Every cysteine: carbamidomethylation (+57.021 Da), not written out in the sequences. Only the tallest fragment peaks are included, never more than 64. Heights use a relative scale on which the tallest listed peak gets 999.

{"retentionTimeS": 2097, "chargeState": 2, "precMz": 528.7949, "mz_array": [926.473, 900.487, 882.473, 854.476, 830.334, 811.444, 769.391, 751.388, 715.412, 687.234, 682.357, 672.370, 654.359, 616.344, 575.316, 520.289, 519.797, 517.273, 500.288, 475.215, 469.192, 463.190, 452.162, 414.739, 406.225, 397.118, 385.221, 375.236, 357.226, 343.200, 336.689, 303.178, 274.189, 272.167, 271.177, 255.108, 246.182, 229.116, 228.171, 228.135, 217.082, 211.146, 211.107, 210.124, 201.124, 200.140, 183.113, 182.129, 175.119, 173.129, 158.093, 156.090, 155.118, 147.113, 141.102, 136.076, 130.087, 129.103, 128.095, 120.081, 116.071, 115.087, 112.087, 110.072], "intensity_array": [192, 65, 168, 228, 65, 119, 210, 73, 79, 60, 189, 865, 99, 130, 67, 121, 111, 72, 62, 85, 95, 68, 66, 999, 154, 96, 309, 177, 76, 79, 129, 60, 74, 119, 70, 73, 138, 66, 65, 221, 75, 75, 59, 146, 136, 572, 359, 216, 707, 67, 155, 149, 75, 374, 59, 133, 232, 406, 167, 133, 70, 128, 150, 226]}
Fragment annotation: y7^2+ 414.739; y6 672.370; y1 175.119; b3 385.221; a8 854.476; b7 769.391; y8-NH3 926.473; b6 682.357; y3 375.236; b8 882.473; y1-NH3 158.093; y7-NH3^2+ 406.225; imm(R-NH3) 112.087; a2 201.124; y6^2+ 336.689; y7-NH3 811.444; y6-H2O 654.359; a3 357.226; ES internal 217.082; y2-NH3 271.177; y5 575.316; b2-H2O 211.107
Best match: LDRPAESLR
Match confidence: 0.99
Formula: C44H77N15O15; Calculated mass: 1055.5724 Da; Explained intensity: 48%; Bonds covered: 6 of 8; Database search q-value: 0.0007

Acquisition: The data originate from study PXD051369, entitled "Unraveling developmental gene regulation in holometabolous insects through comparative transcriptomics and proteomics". The sample originates from Bombyx mori. Conditions of this sample: material: whole animal; time: pupa, day 3 post-pupation; stage: pupa. The peptides come from proteins digested with trypsin. Note that the data were acquired on Orbitrap Exploris 480 with HCD fragmentation.